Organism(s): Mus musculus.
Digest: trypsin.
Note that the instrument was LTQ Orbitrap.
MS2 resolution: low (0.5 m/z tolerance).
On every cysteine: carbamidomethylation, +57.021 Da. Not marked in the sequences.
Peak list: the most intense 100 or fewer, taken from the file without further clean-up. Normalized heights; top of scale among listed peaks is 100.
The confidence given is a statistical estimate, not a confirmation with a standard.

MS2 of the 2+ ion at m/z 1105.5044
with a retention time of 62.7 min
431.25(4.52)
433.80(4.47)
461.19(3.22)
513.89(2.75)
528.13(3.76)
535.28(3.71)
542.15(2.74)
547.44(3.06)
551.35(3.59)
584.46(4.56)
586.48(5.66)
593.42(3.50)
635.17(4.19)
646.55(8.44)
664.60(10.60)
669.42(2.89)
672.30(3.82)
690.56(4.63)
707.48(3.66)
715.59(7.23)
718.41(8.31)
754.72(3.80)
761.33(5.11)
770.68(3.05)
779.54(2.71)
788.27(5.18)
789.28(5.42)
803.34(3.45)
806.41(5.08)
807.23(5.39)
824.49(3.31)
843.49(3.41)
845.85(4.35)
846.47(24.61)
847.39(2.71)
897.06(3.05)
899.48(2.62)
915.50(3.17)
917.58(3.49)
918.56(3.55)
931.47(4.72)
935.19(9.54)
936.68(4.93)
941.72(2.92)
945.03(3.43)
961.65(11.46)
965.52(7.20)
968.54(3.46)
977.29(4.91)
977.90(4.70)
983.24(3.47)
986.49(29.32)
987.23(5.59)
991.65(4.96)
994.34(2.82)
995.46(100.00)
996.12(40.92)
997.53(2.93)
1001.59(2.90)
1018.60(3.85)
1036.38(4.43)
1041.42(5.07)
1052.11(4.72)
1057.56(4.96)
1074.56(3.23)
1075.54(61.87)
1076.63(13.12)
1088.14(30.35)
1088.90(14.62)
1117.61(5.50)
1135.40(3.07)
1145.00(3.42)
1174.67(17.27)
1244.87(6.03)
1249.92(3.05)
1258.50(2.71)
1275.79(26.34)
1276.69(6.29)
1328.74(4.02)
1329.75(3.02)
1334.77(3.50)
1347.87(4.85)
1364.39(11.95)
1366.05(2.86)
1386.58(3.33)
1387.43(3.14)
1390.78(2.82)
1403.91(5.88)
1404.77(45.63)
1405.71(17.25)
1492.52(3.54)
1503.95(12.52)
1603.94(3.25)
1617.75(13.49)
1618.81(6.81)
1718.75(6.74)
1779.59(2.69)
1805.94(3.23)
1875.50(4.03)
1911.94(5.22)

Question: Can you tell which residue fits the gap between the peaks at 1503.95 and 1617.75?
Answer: The step is 113.80; asparagine (N) has residue mass 114.04 and matches it.

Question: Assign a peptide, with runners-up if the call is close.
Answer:
- GYPSSTNVETVNDGAESAMFK[+6.0201], 0.99

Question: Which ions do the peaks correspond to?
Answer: 431.25 (y(3)) | 718.41 (y(6)) | 846.47 (y(8)) | 961.65 (y(9)) | 1075.54 (y(10)) | 1174.67 (y(11)) | 1275.79 (y(12)) | 1404.77 (y(13)) | 1503.95 (y(14)) | 1617.75 (y(15)) | 1718.75 (y(16)) | 1805.94 (y(17)) | 995.46 (y(19) 2+) | 593.42 (b(6)) | 707.48 (b(7)) | 806.41 (b(8)) | 935.19 (b(9)) | 1036.38 (b(10)) | 1364.39 (b(13)) | 1057.56 (y(10)-H2O) | 986.49 (y(19)-H2O 2+) | 788.27 (b(8)-H2O) | 917.58 (b(9)-H2O) | 918.56 (b(9)-NH3) | 1018.60 (b(10)-H2O) | 1117.61 (b(11)-H2O) | 847.39 (y(8) 13C) | 1076.63 (y(10) 13C) | 1276.69 (y(12) 13C) | 1405.71 (y(13) 13C) | 1618.81 (y(15) 13C)

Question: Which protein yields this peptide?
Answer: Advillin (Avil, O88398), residues 320 to 340.

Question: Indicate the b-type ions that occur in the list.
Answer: b6, b7, b8, b9, b10 and b13.

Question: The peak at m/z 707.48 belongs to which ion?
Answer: m/z 707.48: b(7), the first 7 residues (GYPSSTN), charge 1+.

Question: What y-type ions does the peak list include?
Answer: y3, y6, y8, y9, y10, y11, y12, y13, y14, y15, y16, y17 and y19.